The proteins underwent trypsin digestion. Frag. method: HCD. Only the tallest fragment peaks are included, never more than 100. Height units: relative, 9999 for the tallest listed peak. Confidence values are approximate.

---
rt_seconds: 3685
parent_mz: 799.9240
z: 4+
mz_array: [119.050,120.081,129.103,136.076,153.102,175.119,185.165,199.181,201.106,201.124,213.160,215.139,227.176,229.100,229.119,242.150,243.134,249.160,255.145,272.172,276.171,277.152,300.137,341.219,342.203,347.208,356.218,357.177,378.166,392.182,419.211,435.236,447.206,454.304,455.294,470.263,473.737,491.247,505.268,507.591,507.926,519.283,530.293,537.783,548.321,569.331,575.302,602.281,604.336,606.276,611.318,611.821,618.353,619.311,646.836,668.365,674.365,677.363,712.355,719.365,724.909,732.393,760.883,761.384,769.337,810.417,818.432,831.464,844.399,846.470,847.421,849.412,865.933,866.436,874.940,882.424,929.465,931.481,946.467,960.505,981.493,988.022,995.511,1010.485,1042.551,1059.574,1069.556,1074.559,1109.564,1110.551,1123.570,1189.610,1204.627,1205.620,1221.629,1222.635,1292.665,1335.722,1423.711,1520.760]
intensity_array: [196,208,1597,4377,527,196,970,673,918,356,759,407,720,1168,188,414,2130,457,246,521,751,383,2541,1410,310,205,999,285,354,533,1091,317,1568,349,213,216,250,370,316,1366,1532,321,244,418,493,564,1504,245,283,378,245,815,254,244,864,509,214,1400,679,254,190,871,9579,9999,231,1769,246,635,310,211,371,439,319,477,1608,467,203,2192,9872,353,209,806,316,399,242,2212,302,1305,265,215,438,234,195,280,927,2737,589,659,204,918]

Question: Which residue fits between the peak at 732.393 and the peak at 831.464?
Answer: For a gap of 99.071, the match is valine (V), with residue mass 99.068.

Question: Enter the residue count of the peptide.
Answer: Residues: 27.

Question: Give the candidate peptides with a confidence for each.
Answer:
#1 VLQLDYVDLYIIEVPMAFKPGDEIYPR (99%)

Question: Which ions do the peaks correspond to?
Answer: 175.119 (y1), 272.172 (y2), 435.236 (y3), 548.321 (y4), 677.363 (y5), 849.412 (y7), 946.467 (y8), 473.737 (y8^2), 1074.559 (y9), 537.783 (y9^2), 1221.629 (y10), 611.318 (y10^2), 1292.665 (y11), 646.836 (y11^2), 1423.711 (y12), 712.355 (y12^2), 1520.760 (y13), 760.883 (y13^2), 507.591 (y13^3), 810.417 (y14^2), 874.940 (y15^2), 931.481 (y16^2), 988.022 (y17^2), 1069.556 (y18^2), 995.511 (y25^3), 213.160 (b2), 341.219 (b3), 454.304 (b4), 569.331 (b5), 732.393 (b6), 831.464 (b7), 1059.574 (b9), 1222.635 (b10), 1335.722 (b11), 255.145 (y2-NH3), 865.933 (y15-H2O^2), 929.465 (b8-NH3), 1042.551 (b9-NH3), 1204.627 (b10-H2O), 1205.620 (b10-NH3), 185.165 (a2), 199.181 (internal-II-CO), 201.106 (internal-PM-CO), 201.124 (internal-LD-CO), 215.139 (internal-IE-CO), 227.176 (internal-II), 229.100 (internal-PM), 229.119 (internal-LD), 242.150 (internal-LQ), 243.134 (internal-IE), 276.171 (internal-FK), 300.137 (internal-PMA), 342.203 (internal-IEV), 347.208 (internal-AFK), 356.218 (internal-IIE), 357.177 (internal-QLD), 378.166 (internal-DYV), 392.182 (internal-LDY), 447.206 (internal-PMAF), 470.263 (internal-LQLD), 491.247 (internal-LDYV), 505.268 (internal-DLYI), 519.283 (internal-YIIE), 575.302 (internal-PMAFK), 120.081 (immonium F), 136.076 (immonium Y), 507.926 (y13^3 13C), 761.384 (y13^2 13C), 866.436 (y15-H2O^2 13C)

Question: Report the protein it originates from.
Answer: Aldo-keto reductase family 1 member D1 (AKR1D1, P51857), residues 108 to 134.

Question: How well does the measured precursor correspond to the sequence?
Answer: theoretical_mz=799.9214; error=+3.2 ppm.

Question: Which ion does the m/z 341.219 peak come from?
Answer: m/z 341.219 represents b3, namely the first 3 residues (VLQ), charge 1+.